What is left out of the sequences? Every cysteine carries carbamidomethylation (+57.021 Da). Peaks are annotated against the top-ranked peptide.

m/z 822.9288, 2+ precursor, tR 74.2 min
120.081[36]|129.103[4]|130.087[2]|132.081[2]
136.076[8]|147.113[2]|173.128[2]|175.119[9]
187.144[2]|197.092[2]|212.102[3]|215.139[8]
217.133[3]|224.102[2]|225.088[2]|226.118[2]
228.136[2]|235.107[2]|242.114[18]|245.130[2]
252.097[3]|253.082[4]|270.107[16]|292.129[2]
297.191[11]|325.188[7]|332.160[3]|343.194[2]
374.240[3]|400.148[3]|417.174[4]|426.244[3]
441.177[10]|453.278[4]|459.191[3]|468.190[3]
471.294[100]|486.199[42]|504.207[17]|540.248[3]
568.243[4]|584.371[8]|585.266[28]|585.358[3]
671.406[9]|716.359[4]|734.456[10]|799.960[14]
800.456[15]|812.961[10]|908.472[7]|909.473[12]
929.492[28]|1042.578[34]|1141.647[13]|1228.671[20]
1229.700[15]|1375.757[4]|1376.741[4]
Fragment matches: 175.119 y1 +R; 716.359 y6; 1042.578 y9 +RVA; 1141.647 y10 +V; 504.207 b4; 929.492 b8; 486.199 b4-H2O; 585.266 b5-H2O
Interpretation: LCTEVRVANELNAR (probable, 85%)
Mods: only the fixed ones
Calculated mass: 1643.8413 Da
Precursor mass error: +1.0 ppm
Explained intensity: 29%
Bonds covered: 4 of 13
Source protein: Solute carrier family 66 member 2 (SLC66A2, Q8N2U9)
Species: Homo sapiens
Neutral mass: 1643.843 Da

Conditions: Taxon: Homo sapiens. Conditions of this sample: strain: HEK293T; material: cells; treatment: paclitaxel (mitotic arrest); time: mitosis; medium: DMEM with 10% fetal bovine serum; extract: anti-FLAG immunoprecipitation, in-gel digest. Peptides were produced with trypsin as the protease. Spectra were recorded on Q Exactive HF using HCD fragmentation.